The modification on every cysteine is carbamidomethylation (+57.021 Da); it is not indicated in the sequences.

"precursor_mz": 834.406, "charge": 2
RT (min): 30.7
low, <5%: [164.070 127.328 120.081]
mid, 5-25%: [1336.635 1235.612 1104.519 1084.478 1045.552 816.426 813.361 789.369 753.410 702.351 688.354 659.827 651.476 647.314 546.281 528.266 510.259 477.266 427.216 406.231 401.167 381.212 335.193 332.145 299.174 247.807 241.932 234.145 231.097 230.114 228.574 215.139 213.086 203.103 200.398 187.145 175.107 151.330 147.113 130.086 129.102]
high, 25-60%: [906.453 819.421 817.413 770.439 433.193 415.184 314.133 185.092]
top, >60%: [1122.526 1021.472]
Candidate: TTETLTDSPSSAAATSK (0.99)
Formula: C67H114N18O31
Explained intensity: 72%
Observed mass: 1666.797 Da
Assignments: {"129.10": "y(1)-H2O", "130.09": "y(1)-NH3", "147.11": "y(1)", "175.11": "a(2)", "185.09": "b(2)-H2O", "187.15": "internal-TL-CO", "203.10": "b(2)", "213.09": "internal-TE-H2O", "215.14": "internal-TL", "230.11": "internal-SAA", "231.10": "internal-TE", "234.15": "y(2)", "314.13": "b(3)-H2O", "332.15": "b(3)", "335.19": "y(3)", "401.17": "internal-TDSP", "406.23": "y(4)", "415.18": "b(4)-H2O", "433.19": "b(4)", "477.27": "y(5)", "528.27": "b(5)-H2O", "546.28": "b(5)", "659.83": "y(14)-H2O++", "819.42": "y(9)", "906.45": "y(10)", "1021.47": "y(11)", "1104.52": "y(12)-H2O", "1122.53": "y(12)", "1235.61": "y(13)"}

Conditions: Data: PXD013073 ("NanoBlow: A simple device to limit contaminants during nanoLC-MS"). Biological source: Mus musculus. Recorded for this sample: material: brain tryptic digest; dose: 100 ng peptide injected. Enzyme used for proteolysis: trypsin. Fragmentation: HCD; instrument: Q Exactive.